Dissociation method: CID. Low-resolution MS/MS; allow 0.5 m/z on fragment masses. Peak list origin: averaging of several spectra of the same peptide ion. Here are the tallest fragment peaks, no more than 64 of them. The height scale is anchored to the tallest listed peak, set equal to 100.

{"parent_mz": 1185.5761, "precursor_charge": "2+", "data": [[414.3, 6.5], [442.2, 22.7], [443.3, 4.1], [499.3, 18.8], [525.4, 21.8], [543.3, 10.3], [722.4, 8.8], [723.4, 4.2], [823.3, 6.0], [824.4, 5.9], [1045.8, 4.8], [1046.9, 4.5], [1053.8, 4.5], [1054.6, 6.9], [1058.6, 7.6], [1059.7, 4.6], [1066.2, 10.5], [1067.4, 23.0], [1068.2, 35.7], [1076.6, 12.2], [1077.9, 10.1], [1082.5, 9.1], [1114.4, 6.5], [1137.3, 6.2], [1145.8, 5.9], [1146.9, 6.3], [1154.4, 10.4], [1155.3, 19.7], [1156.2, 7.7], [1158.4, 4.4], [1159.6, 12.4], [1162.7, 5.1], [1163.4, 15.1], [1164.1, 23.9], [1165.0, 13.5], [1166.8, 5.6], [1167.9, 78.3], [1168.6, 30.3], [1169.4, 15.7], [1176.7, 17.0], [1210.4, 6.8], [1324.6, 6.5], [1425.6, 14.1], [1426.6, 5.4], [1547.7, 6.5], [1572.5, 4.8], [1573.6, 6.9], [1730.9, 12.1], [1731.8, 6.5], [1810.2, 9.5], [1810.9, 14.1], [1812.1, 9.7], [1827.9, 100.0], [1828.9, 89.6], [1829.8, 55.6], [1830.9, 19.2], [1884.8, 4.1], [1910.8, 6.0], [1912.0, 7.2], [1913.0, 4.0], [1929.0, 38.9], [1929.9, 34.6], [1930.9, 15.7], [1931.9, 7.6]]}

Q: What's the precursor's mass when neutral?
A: First m/z − 1.00728, then × 2: 2369.138 Da.

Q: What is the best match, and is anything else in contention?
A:
* (itraq8)-HTPGTFTNQMQTSFSEPR (0.99)

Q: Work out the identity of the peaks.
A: y6 = 722.4 | y7 = 823.3 | y9 = 1082.5 | y10 = 1210.4 | y11 = 1324.6 | y12 = 1425.6 | y15 = 1730.9 | y16 = 1827.9 | y17 = 1929.0 | b1 = 442.2 | b2 = 543.3 | b11 = 1547.7 | y16-NH3 = 1810.9 | y17-H2O = 1910.8 | b2-H2O = 525.4 | a1 = 414.3 | prec-H2O++ = 1176.7 | b1 isotope = 443.3 | y6 isotope = 723.4 | y12 isotope = 1426.6 | y15 isotope = 1731.8 | y16-NH3 isotope = 1812.1 | y16 isotope = 1828.9 | y17 isotope = 1929.9

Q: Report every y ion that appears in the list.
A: y6, y7, y9, y10, y11, y12, y15, y16 and y17.